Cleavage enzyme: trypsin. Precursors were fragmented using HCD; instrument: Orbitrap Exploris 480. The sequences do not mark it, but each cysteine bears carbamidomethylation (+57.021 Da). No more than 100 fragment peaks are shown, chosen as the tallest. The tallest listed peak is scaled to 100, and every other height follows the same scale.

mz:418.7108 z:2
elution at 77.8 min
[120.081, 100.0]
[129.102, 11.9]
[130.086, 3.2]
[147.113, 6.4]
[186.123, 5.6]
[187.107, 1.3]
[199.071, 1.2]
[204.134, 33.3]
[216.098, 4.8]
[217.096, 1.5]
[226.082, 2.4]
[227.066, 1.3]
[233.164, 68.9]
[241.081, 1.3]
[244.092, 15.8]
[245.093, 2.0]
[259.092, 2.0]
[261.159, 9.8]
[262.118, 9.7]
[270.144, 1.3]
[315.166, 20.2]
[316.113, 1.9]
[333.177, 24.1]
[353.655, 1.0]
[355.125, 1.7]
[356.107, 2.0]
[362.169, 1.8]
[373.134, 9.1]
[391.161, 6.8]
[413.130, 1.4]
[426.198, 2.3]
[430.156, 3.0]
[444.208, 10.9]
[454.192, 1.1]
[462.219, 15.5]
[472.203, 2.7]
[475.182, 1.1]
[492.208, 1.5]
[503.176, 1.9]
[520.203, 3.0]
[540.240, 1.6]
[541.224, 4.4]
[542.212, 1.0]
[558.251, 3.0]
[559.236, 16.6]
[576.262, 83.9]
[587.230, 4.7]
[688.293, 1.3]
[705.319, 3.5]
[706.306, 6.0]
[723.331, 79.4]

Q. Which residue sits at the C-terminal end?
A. The residue is lysine (K).

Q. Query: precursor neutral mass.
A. Result 835.407 Da; calc: (m/z − 1.00728) × 2.

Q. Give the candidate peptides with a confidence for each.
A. {"LFNEEGK": "very strong, 99%"}

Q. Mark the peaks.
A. 120.08 F immonium; 576.26 y5+; 723.33 y6+; 233.16 a2+; 204.13 y2+; 333.18 y3+; 315.17 y3-H2O+; 559.24 y5-NH3+; 244.09 NE internal; 462.22 y4+; 129.10 y1-H2O+; 444.21 y4-H2O+; 261.16 b2+; 262.12 FN internal; 373.13 NEE internal; 391.16 FNE internal; 147.11 y1+; 706.31 y6-NH3+; 186.12 y2-H2O+; 216.10 NE-CO internal; 705.32 y6-H2O+; 130.09 y1-NH3+; 520.20 FNEE internal; 430.16 NEEG internal; 558.25 y5-H2O+; 226.08 NE-H2O internal; 259.09 EE internal; 316.11 EEG internal; 362.17 y6++; 355.13 NEE-H2O internal; 187.11 y2-NH3+; 241.08 EE-H2O internal; 353.66 y6-NH3++

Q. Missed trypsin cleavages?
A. None.